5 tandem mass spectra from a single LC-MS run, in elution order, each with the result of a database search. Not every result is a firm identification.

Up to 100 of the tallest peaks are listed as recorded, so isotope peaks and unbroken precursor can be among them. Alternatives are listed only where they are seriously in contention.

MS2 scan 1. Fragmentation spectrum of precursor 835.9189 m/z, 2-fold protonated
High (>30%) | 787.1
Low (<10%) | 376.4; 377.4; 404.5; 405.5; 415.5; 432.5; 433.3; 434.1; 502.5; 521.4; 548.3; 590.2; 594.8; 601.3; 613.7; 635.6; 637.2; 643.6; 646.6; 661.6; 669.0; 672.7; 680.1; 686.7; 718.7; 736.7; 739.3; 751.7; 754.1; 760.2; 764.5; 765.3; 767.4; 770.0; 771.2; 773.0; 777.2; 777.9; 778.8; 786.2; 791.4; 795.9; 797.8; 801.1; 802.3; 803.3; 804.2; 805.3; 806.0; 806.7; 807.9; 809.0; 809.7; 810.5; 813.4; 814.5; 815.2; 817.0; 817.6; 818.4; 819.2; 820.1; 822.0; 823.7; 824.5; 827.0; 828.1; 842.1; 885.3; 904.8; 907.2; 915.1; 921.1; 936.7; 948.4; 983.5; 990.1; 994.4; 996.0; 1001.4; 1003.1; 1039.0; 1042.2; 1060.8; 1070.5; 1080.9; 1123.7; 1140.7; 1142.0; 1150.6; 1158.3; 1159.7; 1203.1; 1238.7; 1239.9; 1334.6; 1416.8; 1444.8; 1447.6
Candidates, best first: {"(+229.16)-QYS(+79.97)QHGLDGK(+229.16)": 0.50, "(+229.16)-QY(+79.97)SQHGLDGK(+229.16)": 0.10}
The peaks do not settle the modification site.
Peak labels (top candidate):
ion	m/z
prec-H3PO4^2+	787.1
y2	433.3
b8	1238.7
prec-H2O^2+	827.0
y2 13C	434.1

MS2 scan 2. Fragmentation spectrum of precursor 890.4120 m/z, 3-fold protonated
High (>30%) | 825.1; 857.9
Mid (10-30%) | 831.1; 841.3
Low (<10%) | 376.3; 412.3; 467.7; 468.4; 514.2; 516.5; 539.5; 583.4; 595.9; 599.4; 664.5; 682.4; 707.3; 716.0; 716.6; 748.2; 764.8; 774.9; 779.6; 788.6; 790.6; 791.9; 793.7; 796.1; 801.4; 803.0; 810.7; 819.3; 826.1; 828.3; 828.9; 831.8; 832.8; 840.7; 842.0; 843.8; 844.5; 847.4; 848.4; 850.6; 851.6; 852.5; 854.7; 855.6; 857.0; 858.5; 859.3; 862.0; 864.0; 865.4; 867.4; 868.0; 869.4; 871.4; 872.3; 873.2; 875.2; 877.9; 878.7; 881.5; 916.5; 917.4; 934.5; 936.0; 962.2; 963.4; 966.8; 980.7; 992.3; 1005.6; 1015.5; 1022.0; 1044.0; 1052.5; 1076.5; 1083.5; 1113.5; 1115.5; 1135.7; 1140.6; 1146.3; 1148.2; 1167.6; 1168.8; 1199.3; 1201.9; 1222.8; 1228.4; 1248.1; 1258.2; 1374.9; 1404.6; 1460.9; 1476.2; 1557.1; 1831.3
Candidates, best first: {"(+229.16)-LSYAGGRPPS(+79.97)YAGS(+79.97)PVHHAAER": 0.55, "(+229.16)-LS(+79.97)YAGGRPPSYAGS(+79.97)PVHHAAER": 0.15, "(+229.16)-LSYAGGRPPSY(+79.97)AGS(+79.97)PVHHAAER": 0.10, "(+229.16)-LSYAGGRPPS(+79.97)Y(+79.97)AGSPVHHAAER": 0.05}
The peaks do not settle the modification site.
Peak labels (top candidate):
ion	m/z
prec-H3PO4^3+	857.9
y15-H2O^2+	859.3
b10-H3PO4^2+	599.4
b7	934.5
b17^2+	1044.0

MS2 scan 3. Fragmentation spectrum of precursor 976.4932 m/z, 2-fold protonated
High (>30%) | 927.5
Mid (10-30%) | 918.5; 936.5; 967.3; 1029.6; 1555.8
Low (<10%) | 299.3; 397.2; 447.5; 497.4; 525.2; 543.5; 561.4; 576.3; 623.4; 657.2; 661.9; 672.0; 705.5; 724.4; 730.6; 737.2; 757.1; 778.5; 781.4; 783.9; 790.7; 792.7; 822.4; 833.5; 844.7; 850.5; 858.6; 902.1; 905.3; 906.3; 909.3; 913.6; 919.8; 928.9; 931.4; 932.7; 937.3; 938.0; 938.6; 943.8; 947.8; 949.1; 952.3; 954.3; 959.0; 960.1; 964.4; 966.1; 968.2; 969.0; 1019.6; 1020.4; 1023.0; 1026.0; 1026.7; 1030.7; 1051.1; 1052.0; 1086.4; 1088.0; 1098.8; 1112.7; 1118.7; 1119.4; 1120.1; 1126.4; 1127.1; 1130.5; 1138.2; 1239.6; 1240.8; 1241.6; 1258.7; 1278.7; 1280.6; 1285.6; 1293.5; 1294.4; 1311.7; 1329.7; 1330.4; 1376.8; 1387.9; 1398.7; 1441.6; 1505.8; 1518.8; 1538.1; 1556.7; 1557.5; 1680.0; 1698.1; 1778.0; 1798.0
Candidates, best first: {"(+229.16)-S(+79.97)PEAQTPVQEEAK(+229.16)": 0.99}
Peak labels:
ion	m/z
prec-H3PO4^2+	927.5
y12	1555.8
y7	1029.6
prec-H2O^2+	967.3
y8	1130.5
y10	1329.7
b1	397.2
b6-H2O	905.3
y12 13C	1556.7
b3	623.4
b5	822.4
y9	1258.7
y2	447.5
y9-NH3	1241.6
y5	833.5
y3	576.3
b10	1376.8
b3-H3PO4	525.2
b10-H3PO4	1278.7
b5-H3PO4	724.4
y7 13C	1030.7

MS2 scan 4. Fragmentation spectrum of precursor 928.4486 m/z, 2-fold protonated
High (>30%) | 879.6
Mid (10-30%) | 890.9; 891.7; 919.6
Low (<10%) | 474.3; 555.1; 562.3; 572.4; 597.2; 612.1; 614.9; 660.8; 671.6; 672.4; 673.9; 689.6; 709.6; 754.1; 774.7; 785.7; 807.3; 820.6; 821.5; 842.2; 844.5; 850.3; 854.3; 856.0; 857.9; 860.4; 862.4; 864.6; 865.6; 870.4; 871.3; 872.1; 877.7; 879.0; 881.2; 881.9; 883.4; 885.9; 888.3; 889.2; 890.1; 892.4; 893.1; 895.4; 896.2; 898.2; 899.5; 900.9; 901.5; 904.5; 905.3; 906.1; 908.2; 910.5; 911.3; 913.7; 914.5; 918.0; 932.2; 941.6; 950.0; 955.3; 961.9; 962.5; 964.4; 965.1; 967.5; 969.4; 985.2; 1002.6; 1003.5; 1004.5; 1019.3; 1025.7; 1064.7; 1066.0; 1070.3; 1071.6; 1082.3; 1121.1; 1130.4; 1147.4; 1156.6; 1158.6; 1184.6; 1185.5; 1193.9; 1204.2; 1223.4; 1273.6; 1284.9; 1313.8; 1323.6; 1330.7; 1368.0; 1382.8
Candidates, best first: {"(+229.16)-LMHSSSLNNTS(+79.97)ISR": 0.25, "(+229.16)-LMHSSS(+79.97)LNNTSISR": 0.20, "(+229.16)-LMHSSSLNNTSIS(+79.97)R": 0.20, "(+229.16)-LMHSSSLNNT(+79.97)SISR": 0.15}
The peaks do not settle the modification site.
Peak labels (top candidate):
ion	m/z
prec-H3PO4^2+	879.6
prec-H2O^2+	919.6

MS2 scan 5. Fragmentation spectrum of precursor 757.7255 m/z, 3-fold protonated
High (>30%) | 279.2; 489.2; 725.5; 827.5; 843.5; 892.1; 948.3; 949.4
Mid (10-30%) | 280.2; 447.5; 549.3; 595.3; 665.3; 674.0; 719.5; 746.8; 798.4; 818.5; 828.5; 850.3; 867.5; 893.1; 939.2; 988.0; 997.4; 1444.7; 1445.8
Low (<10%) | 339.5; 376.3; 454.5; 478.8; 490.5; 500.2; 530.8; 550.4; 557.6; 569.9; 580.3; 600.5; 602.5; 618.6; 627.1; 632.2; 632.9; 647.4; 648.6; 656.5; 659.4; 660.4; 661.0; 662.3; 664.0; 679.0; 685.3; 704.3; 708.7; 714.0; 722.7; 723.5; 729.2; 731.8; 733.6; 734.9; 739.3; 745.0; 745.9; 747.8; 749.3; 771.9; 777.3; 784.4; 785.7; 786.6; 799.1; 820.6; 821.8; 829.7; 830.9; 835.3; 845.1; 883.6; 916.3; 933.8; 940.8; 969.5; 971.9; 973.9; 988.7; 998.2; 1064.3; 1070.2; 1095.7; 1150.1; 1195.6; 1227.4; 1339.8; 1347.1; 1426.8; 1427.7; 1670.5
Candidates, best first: {"(+42.01)-M(+15.99)SS(+79.97)GASVSALQRLVEQLK(+229.16)": 0.65, "(+42.01)-M(+15.99)S(+79.97)SGASVSALQRLVEQLK(+229.16)": 0.10, "(+42.01)-M(+15.99)SSGAS(+79.97)VSALQRLVEQLK(+229.16)": 0.10}
The peaks do not settle the modification site.
Peak labels (top candidate):
ion	m/z
b17^2+	948.3
b16^2+	892.1
prec-H3PO4^3+	725.5
y2	489.2
b13-H3PO4^2+	665.3
y13^2+	850.3
y1	376.3
b9	916.3
b14-H3PO4	1427.7

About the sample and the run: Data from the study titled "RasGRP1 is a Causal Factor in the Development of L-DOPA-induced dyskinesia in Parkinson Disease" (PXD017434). Derived from Mus musculus. Recorded for this sample: material: striatum; treatment: L-DOPA; extract: phosphopeptide enrichment (Fe-NTA). The protease here was trypsin. MS instrument: Orbitrap Fusion | fragmentation: CID. Fragment tolerance: 0.5 m/z.